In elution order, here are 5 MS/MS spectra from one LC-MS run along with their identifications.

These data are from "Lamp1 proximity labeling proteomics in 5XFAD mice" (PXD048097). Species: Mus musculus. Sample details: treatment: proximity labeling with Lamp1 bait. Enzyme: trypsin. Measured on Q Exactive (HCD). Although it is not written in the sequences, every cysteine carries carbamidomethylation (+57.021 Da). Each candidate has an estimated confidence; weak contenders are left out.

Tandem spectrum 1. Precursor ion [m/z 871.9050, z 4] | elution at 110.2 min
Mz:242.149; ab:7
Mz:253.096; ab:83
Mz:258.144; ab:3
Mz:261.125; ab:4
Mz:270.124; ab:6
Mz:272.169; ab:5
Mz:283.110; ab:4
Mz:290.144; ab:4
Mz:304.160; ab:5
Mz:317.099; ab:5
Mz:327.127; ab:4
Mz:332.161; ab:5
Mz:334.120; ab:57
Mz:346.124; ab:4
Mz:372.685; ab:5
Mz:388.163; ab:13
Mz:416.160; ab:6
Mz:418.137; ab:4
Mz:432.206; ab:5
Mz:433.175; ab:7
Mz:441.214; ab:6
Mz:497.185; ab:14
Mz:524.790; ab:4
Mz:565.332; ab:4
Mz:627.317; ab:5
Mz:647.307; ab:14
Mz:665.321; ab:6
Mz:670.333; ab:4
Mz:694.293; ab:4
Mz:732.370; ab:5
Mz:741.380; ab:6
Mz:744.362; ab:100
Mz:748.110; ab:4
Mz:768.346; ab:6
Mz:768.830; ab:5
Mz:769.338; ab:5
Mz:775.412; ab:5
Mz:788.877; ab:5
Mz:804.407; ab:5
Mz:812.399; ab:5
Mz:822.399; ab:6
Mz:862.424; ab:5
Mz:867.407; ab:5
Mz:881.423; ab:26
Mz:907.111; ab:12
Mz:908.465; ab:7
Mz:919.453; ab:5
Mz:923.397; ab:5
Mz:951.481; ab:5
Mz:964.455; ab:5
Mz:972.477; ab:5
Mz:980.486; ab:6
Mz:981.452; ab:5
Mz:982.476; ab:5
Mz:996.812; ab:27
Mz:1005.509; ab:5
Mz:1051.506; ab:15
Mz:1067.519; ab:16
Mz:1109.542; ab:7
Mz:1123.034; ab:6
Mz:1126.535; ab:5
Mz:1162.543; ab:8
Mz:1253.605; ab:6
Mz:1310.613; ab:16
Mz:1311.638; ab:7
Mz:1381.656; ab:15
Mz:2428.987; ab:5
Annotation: 290.144 y2; 647.307 y6; 744.362 y7; 372.685 y7^2; 881.423 y8; 441.214 y8^2; 980.486 y9; 1067.519 y10; 1253.605 y11; 1310.613 y12; 1381.656 y13; 1162.543 y21^2; 907.111 y25^3; 964.455 y27^3; 996.812 y28^3; 334.120 b2; 497.185 b3; 432.206 y8-H2O^2; 270.124 b2-CH4SO; 923.397 b16-NH3^2; 867.407 p-H2O^4; 242.149 int. LQ; 258.144 int. KE; 261.125 int. YP; 327.127 int. PGDG
ID: WM(ox)YPGDGPLQSNDKEQLQAGWSVHPGAQTDR (90%)
Modifications: oxidation on M2
Intensity explained: 55%
Residues the ladder does not order: W1-M2, G5-D6, G7-Q10, S11-Q18, G26-T29, D30-R31

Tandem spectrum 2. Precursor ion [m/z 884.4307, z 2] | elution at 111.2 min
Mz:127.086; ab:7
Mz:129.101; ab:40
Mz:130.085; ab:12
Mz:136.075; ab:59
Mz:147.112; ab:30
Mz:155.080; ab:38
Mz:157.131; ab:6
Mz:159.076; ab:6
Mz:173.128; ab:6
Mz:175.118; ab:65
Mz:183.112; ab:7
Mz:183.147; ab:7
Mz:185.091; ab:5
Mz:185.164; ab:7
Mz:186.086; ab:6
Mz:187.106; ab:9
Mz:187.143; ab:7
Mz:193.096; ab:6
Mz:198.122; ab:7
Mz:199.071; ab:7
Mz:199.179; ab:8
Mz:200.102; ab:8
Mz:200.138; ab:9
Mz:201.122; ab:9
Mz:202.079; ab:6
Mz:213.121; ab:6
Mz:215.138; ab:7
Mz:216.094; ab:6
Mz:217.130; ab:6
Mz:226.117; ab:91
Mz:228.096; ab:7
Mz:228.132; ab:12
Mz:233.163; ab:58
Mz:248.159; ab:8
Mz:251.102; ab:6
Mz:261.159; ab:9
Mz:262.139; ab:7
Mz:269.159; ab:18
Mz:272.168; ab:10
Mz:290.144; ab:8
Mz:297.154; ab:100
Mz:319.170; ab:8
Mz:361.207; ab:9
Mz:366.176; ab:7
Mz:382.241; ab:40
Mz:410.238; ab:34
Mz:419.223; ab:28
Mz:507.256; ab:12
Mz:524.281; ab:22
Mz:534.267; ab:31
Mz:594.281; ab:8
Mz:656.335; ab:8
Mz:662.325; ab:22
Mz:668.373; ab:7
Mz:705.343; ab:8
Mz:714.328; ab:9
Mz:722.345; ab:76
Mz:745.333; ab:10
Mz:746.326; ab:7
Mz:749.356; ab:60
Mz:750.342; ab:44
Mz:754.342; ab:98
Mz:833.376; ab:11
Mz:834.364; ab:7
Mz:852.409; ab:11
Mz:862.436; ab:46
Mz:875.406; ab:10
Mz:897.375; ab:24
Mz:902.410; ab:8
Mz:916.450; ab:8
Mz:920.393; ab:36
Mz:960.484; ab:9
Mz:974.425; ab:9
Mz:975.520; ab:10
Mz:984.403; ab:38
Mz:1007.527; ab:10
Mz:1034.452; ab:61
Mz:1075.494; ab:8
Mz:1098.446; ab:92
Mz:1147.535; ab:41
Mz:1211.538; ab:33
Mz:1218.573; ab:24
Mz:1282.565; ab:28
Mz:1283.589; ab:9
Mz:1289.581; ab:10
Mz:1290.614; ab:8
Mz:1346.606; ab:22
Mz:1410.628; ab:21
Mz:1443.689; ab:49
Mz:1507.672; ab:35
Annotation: 175.118 y1; 290.144 y2; 534.267 y4; 750.342 y6; 897.375 y7; 984.403 y8; 1098.446 y9; 1211.538 y10; 1282.565 y11; 1410.628 y13; 1507.672 y14; 754.342 y14^2; 261.159 b2; 833.376 y7-CH4SO; 1034.452 y9-CH4SO; 1147.535 y10-CH4SO; 1218.573 y11-CH4SO; 1443.689 y14-CH4SO; 722.345 y14-CH4SO^2; 745.333 y14-H2O^2; 233.163 a2; 875.406 p-H2O^2; 200.102 int. GAA; 226.117 int. PGA; 297.154 int. PGAA; 410.238 int. PGAAL; 524.281 int. PGAALN
ID: FIPGAALNSM(ox)TDMLDR (90%)
Modifications: oxidation on M10
Intensity explained: 57%
Residues the ladder does not order: F1-I2, G4-A5, T11-D12, M13-L14

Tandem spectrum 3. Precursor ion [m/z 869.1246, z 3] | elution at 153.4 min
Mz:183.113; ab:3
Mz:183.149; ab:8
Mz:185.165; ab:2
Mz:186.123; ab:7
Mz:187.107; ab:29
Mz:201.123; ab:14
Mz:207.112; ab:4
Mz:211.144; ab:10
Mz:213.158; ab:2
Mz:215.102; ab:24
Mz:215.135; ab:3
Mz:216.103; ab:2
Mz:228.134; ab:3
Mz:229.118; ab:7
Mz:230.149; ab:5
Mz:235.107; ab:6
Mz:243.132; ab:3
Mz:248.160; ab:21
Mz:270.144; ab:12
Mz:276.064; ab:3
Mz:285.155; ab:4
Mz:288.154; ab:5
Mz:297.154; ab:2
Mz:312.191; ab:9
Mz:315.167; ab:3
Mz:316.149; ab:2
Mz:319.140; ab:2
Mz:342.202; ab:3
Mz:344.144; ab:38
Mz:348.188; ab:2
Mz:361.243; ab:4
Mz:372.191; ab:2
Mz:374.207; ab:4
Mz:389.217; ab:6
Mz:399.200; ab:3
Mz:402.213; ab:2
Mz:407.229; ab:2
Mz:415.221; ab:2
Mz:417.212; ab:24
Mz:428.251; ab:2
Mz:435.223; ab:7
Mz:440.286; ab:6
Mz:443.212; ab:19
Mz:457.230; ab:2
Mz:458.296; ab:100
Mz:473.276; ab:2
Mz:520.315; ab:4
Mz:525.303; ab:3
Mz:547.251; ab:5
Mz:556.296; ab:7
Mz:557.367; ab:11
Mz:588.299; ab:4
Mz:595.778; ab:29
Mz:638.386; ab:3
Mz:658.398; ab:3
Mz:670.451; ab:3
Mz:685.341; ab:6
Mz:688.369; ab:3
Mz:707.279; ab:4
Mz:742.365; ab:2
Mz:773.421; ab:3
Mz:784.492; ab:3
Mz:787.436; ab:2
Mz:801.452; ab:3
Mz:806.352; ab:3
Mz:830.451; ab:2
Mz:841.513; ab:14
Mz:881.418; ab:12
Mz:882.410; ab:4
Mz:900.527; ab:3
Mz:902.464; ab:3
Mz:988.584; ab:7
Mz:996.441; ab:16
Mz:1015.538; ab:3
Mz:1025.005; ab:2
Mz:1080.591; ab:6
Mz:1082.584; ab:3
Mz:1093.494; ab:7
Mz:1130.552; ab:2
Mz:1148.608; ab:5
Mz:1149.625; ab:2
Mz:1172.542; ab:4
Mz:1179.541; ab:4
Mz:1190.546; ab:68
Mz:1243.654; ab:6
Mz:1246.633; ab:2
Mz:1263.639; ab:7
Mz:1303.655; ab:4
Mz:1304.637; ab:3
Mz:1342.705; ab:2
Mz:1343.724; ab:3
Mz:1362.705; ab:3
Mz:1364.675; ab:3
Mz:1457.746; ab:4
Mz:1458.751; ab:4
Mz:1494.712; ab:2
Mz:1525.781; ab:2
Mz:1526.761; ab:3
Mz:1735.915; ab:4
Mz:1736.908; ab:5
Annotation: 248.160 y2; 361.243 y3; 458.296 y4; 557.367 y5; 670.451 y6; 784.492 y7; 841.513 y8; 988.584 y9; 1148.608 y10; 1263.639 y11; 1362.705 y12; 1525.781 y13; 1735.915 y15; 215.102 b2; 344.144 b3; 443.212 b4; 556.296 b5; 685.341 b6; 742.365 b7; 1080.591 b10; 1243.654 b11; 1457.746 b13; 1025.005 b18^2; 230.149 y2-H2O; 440.286 y4-H2O; 187.107 a2; 316.149 a3; 415.221 a4; 183.149 int. PI-CO; 185.165 int. VL-CO; 186.123 int. GK; 201.123 int. VE-CO; 211.144 int. PI; 213.158 int. VL; 228.134 int. NL; 229.118 int. VE; 243.132 int. LE; 276.064 int. DC; 285.155 int. GNL; 297.154 int. EGK-H2O; 312.191 int. PLT; 315.167 int. EGK; 319.140 int. FGN; 342.202 int. EVL; 374.207 int. PIY; 428.251 int. LEGK; 473.276 int. PIYV; 588.299 int. PIYVD; 1458.751 b13+i; 1736.908 y15+i
ID: DVEVLEGKPIYVDCFGNLVPLTK (99%)
Modifications: only the fixed ones
Intensity explained: 59%
Residues the ladder does not order: D1-V2, P9-I10, T22-K23

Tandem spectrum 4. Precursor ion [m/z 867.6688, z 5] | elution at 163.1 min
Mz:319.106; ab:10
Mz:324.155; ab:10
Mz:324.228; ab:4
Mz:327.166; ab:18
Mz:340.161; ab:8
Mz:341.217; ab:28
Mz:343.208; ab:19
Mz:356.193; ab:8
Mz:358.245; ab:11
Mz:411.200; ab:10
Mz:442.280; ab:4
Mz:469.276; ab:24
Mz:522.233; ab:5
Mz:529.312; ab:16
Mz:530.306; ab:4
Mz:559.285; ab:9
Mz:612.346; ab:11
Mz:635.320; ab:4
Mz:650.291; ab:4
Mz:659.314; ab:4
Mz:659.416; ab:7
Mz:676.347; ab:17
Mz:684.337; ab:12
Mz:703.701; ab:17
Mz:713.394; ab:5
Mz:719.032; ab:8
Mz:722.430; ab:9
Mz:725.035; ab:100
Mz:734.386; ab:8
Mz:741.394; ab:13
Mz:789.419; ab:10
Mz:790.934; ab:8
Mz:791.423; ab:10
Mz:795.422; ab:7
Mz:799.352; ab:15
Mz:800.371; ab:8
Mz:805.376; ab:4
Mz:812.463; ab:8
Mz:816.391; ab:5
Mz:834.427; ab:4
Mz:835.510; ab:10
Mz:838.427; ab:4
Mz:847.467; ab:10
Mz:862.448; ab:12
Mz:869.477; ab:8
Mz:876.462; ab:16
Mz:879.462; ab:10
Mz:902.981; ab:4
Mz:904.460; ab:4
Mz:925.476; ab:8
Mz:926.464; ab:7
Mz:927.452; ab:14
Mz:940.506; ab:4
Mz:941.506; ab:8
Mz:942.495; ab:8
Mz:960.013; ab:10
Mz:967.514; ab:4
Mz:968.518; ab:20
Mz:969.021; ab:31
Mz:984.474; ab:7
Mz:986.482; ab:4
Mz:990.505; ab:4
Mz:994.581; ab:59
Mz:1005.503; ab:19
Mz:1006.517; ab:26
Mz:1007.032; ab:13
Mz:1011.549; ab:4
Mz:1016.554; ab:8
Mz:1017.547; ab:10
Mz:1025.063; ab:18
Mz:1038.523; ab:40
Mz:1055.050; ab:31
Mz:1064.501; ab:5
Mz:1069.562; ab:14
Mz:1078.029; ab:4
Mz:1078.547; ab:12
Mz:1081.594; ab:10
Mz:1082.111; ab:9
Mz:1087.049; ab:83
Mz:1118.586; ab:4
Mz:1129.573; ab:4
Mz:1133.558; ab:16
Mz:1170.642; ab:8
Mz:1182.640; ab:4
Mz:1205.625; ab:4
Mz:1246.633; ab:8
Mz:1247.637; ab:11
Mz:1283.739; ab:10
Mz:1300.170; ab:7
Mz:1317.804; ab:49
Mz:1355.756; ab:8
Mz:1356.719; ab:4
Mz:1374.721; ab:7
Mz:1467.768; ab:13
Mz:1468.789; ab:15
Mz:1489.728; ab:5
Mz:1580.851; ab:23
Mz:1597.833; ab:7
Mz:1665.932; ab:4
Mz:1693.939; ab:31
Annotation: 343.208 y3; 442.280 y4; 529.312 y5; 676.347 y6; 789.419 y7; 876.462 y8; 1005.503 y9; 1133.558 y10; 1246.633 y11; 1374.721 y12; 925.476 y16^2; 1038.523 y18^2; 1087.049 y19^2; 725.035 y19^3; 341.217 b3; 469.276 b4; 879.462 b8; 1597.833 b14; 968.518 b18^2; 1025.063 b19^2; 1081.594 b20^2; 1182.640 b32^3; 612.346 y6-CH4SO; 659.314 y6-NH3; 812.463 y8-CH4SO; 941.506 y9-CH4SO; 1069.562 y10-CH4SO; 1356.719 y12-H2O; 1006.517 y18-CH4SO^2; 1055.050 y19-CH4SO^2; 1078.029 y19-H2O^2; 1078.547 y19-NH3^2; 862.448 b8-NH3; 960.013 b18-NH3^2; 1016.554 b19-NH3^2; 324.155 int. PPE; 324.228 int. ILP; 340.161 int. PQN; 356.193 int. VQQ; 411.200 int. PQNA; 684.337 int. PPENFV; 969.021 b18^2+i; 1247.637 y11+i
ID: LVQQPQNASTFINRPALGILPPENFVDKLQESLM(ox)SVAPR (99%)
Modifications: oxidation on M34
Intensity explained: 56%
Residues the ladder does not order: L1-Q3, P5-A8, S9-R14, P15-G18, P22-E23, N24-D27, A37-R39

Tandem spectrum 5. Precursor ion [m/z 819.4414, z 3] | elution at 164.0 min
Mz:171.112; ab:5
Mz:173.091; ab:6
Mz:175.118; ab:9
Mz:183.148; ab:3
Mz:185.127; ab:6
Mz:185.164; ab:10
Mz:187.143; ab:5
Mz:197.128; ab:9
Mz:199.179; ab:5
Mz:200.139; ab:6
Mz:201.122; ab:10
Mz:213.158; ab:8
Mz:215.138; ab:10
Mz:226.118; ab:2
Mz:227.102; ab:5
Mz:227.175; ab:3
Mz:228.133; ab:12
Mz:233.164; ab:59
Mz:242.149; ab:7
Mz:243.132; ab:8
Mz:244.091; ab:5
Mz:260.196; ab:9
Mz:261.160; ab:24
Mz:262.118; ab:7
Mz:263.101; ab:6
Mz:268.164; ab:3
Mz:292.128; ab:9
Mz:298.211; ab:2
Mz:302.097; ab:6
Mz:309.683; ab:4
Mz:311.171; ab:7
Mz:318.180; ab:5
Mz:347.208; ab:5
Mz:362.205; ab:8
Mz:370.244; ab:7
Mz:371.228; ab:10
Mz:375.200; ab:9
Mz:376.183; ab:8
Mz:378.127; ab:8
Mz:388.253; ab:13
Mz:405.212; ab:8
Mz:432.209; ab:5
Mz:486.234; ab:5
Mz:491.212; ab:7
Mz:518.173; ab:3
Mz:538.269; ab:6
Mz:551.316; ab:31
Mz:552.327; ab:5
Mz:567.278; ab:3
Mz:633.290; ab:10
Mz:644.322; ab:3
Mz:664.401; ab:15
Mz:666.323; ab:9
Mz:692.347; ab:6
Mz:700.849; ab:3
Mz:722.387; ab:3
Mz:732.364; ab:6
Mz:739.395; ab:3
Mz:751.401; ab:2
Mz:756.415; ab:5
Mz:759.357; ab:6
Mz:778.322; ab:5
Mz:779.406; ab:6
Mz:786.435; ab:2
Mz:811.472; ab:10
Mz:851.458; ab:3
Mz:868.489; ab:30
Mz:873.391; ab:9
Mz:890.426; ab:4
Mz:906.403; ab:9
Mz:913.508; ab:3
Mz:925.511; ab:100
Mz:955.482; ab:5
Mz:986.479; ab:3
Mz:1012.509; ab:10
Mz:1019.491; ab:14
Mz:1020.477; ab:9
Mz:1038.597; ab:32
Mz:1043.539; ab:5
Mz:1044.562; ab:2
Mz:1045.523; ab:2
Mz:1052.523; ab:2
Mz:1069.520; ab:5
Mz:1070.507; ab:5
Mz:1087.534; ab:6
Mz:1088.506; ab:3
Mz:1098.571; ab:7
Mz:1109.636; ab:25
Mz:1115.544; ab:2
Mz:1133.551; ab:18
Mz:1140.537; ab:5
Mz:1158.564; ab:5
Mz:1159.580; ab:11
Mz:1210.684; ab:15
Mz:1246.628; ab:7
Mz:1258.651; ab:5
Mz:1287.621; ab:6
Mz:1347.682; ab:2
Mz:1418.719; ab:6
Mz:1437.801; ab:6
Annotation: 260.196 y2; 388.253 y3; 551.316 y4; 664.401 y5; 811.472 y6; 868.489 y7; 925.511 y8; 1038.597 y9; 1109.636 y10; 1210.684 y11; 1437.801 y13; 1098.571 y20^2; 261.160 b2; 376.183 b3; 491.212 b4; 778.322 b7; 906.403 b8; 1019.491 b9; 1133.551 b10; 567.278 b10^2; 1246.628 b11; 1347.682 b12; 1418.719 b13; 370.244 y3-H2O; 371.228 y3-NH3; 851.458 y7-NH3; 1115.544 b10-H2O; 700.849 b13-H2O^2; 233.164 a2; 171.112 int. LG; 173.091 int. AT; 185.127 int. AL; 187.143 int. LT-CO; 197.128 int. LT-H2O; 200.139 int. LN-CO; 215.138 int. LT; 228.133 int. LN; 242.149 int. QL; 262.118 int. GGF; 263.101 int. FD; 292.128 int. YQ; 302.097 int. DDA; 318.180 int. GFL; 375.200 int. LGGF; 378.127 int. FDD; 405.212 int. LYQ
ID: LFDDATDKLNLTALGGFLYQLK (99%)
Modifications: none
Intensity explained: 68%
Residues the ladder does not order: L1-F2, A5-D7, L21-K22